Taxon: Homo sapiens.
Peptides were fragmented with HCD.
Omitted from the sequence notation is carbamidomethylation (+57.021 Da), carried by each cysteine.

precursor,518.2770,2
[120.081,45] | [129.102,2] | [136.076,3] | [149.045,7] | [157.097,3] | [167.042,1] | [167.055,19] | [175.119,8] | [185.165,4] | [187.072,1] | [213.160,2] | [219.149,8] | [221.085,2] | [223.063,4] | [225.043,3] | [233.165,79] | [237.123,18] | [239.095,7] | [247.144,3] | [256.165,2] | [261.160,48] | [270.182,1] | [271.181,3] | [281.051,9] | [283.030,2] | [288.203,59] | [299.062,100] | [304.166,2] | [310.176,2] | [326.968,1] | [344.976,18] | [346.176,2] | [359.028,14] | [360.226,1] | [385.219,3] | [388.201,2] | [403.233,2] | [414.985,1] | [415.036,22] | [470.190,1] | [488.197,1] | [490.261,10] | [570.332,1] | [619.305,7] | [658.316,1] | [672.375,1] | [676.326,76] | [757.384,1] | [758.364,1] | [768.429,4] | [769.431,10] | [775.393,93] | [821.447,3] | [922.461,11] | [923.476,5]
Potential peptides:
1. LFVGESDIR 0.99
Modified residues: none; Calculated monoisotopic mass: 1034.5397 Da; Share of listed intensity explained: 66%; Bonds covered: 8 of 8; Protein match: HCLS1-binding protein 3 (HS1BP3, Q53T59); Location: 98-106; Precursor neutral mass: 1034.539 Da
Labelled peaks:
120.081: imm(F)
129.102: int. VG-CO
157.097: int. VG
175.119: y(1)
187.072: int. GE
219.149: int. FV-CO
233.165: a(2)
237.123: y(4)-NH3++
247.144: int. FV
261.160: b(2)
288.203: y(2)
304.166: int. FVG
360.226: b(3)
385.219: y(3)-H2O
388.201: y(7)++
403.233: y(3)
490.261: y(4)
619.305: y(5)
658.316: y(6)-H2O
676.326: y(6)
757.384: y(7)-H2O
758.364: y(7)-NH3
775.393: y(7)
922.461: y(8)